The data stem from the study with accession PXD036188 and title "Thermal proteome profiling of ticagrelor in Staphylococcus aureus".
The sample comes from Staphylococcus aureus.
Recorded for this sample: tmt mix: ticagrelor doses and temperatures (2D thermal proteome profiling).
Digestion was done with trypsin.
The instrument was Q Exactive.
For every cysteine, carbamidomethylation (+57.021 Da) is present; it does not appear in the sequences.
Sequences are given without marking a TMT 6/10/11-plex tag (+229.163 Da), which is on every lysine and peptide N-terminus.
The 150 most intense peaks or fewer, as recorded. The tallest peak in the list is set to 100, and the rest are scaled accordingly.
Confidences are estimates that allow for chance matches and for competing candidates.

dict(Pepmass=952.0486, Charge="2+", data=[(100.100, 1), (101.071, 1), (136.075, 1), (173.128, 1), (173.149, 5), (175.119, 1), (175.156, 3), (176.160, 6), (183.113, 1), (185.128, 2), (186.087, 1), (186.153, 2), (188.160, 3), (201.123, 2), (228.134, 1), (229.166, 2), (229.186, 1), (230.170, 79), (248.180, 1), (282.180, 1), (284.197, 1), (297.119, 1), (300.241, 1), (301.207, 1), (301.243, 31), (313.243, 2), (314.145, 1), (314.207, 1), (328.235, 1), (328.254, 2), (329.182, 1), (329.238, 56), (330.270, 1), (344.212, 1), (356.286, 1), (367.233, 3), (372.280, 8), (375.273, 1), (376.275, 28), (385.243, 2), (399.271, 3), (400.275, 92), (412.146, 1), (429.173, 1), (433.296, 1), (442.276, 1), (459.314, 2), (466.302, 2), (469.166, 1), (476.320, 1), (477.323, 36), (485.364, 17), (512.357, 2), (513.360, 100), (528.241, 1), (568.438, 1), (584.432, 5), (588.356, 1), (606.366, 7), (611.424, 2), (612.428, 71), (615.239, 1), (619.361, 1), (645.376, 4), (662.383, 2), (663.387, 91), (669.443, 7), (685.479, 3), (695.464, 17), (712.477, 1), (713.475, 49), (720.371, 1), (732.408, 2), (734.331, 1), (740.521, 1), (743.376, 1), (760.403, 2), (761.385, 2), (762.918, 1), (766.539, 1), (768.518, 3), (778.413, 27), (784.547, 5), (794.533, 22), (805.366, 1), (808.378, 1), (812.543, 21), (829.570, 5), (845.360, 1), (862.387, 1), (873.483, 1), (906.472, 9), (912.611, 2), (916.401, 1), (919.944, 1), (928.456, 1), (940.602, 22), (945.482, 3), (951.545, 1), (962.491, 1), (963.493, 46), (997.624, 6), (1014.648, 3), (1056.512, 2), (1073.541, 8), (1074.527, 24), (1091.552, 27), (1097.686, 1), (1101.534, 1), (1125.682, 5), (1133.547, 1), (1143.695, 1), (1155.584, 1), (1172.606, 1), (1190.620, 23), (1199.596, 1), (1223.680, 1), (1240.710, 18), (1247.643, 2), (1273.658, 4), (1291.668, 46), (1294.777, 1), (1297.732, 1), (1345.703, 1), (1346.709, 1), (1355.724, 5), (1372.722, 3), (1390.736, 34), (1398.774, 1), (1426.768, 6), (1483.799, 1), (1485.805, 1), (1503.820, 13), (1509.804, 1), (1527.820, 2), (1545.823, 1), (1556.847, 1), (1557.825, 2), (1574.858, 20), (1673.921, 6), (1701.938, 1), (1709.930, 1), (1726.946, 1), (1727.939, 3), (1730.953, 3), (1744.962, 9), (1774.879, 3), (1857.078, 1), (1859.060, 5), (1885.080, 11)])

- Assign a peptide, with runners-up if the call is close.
  VAIVTVQGQDGETK, very high

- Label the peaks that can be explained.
  101.07 imm. Q, 173.13 VT-CO internal, 183.11 VT-H2O internal, 185.13 AI internal, 186.09 QG internal, 201.12 VT internal, 228.13 VQ internal, 230.17 cleaved tag, 284.20 AIV internal, 301.24 a(1), 314.15 QGQ internal, 314.21 IVT internal, 329.18 TVQ internal, 329.24 b(1), 372.28 a(2), 376.28 y(1), 385.24 AIVT internal, 400.28 b(2), 429.17 QGQD internal, 459.31 y(2)-H2O, 477.32 y(2), 485.36 a(3), 513.36 b(3), 584.43 a(4), 588.36 y(3)-H2O, 606.37 y(3), 612.43 b(4), 645.38 y(4)-H2O, 663.39 y(4), 685.48 a(5), 695.46 b(5)-H2O, 713.48 b(5), 760.40 y(5)-H2O, 761.39 y(5)-NH3, 778.41 y(5), 784.55 a(6), 794.53 b(6)-H2O, 812.54 b(6), 906.47 y(6), 912.61 a(7), 940.60 b(7), 945.48 y(7)-H2O, 963.49 y(7), 997.62 b(8), 1073.54 y(8)-H2O, 1074.53 y(8)-NH3, 1091.55 y(8), 1097.69 a(9), 1125.68 b(9), 1172.61 y(9)-H2O, 1190.62 y(9), 1223.68 b(10)-NH3, 1240.71 b(10), 1273.66 y(10)-H2O, 1291.67 y(10), 1297.73 b(11), 1372.72 y(11)-H2O, 1390.74 y(11), 1398.77 a(12), 1426.77 b(12), 1485.81 y(12)-H2O, 1503.82 y(12), 1509.80 b(13)-H2O, 1527.82 b(13), 1556.85 y(13)-H2O, 1557.83 y(13)-NH3, 1574.86 y(13)

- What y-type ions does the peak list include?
  y1, y2, y3, y4, y5, y6, y7, y8, y9, y10, y11, y12 and y13.

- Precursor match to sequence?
  The calculated m/z comes out at 952.0487, for an error of -0.1 ppm.